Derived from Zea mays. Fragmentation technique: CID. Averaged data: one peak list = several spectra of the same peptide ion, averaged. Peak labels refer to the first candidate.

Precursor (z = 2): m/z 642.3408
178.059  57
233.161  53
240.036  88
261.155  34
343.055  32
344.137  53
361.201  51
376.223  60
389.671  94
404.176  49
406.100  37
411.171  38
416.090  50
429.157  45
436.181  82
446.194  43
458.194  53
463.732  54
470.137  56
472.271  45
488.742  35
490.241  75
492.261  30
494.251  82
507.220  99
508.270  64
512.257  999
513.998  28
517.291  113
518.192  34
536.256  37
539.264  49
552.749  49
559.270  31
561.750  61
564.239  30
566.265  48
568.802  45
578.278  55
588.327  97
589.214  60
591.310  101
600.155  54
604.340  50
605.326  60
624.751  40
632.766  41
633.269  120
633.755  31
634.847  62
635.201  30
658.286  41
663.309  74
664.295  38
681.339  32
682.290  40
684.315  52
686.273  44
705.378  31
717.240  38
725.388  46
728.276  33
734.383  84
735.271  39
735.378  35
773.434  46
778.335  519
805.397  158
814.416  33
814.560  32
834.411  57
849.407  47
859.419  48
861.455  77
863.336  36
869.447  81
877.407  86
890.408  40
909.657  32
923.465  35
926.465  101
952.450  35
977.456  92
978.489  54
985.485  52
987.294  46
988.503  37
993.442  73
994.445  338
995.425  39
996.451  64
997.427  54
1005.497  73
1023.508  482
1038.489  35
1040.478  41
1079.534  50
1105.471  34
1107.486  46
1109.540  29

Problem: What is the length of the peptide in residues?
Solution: Its length is 13 residues.

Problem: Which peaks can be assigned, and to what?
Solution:
233.16,a2
261.16,b2
361.20,y3
436.18,int. PGGSH
463.73,y10(2+)
507.22,int. PGGSHA
512.26,y11(2+)
517.29,y5
559.27,b6
568.80,y12(2+)
588.33,y6
725.39,y7
869.45,y9
923.47,b10
926.47,y10
1005.50,y11-H2O
1023.51,y11
1038.49,b11

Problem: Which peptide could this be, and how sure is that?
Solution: {"FLPGGSHAGVDVK": "99%"}

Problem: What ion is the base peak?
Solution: mz=512.257; ion=y11(2+); description=the last 11 residues (PGGSHAGVDVK), charge 2+

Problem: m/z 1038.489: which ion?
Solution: The m/z 1038.489 peak is b11, meaning the first 11 residues (FLPGGSHAGVD), charge 1+.